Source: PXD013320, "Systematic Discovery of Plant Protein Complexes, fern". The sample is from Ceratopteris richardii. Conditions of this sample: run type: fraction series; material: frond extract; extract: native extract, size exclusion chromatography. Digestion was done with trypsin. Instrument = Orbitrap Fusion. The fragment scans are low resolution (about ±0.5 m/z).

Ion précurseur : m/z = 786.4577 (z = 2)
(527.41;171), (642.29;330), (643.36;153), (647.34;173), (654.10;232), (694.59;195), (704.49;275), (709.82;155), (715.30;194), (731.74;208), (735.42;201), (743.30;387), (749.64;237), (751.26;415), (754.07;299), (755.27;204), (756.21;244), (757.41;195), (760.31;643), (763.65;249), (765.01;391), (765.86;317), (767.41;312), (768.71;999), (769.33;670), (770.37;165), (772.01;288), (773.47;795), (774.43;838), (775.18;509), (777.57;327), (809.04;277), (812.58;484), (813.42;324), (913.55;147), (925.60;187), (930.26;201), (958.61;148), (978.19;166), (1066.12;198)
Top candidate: TFVAEVLGLDPAIVK
Conf.: 0.60
Also possible: nothing close
Labelled peaks: 760.31 -> b7, 812.58 -> y8, 642.29 -> y6, 777.57 -> p-H2O^2, 813.42 -> y8 13C, 930.26 -> b9, 925.60 -> y9, 647.34 -> b6, 527.41 -> y5, 643.36 -> y6 13C